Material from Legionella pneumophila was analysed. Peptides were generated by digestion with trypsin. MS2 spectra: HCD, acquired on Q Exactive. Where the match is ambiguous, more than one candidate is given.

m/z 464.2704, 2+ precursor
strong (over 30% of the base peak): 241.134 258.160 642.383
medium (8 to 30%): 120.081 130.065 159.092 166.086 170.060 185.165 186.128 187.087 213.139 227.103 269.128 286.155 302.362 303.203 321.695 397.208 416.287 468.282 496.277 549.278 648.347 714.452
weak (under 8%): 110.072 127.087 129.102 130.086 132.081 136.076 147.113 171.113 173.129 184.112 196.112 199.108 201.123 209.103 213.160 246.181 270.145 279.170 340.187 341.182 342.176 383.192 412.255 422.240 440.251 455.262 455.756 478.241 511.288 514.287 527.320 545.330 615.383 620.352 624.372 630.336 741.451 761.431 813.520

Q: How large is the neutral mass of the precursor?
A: (m/z − 1.00728) × 2 = 926.526 Da.

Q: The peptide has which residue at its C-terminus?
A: That is lysine (K).

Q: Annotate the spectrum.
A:
- y1 +K, 147.113
- y2 +V, 246.181
- y3 +G, 303.203
- y4 +L, 416.287
- y5 +E, 545.330
- y6 +P, 642.383
- y6 2+, 321.695
- y7 +V, 741.451
- b2 +WV, 286.155
- y1-H2O, 129.102
- y1-NH3, 130.086
- y5-H2O, 527.320
- y6-H2O, 624.372
- a2, 258.160
- prec-H2O 2+, 455.262
- prec-NH3 2+, 455.756
- int(LG), 171.113
- int(PE-CO), 199.108
- int(PE), 227.103
- int(PEL), 340.187
- int(PELG), 397.208
- int(PELGV), 496.277
- W immonium, 159.092

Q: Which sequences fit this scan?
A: WVPELGVK
Estimated confidence: 99%

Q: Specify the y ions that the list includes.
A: y1, y2, y3, y4, y5, y6 and y7.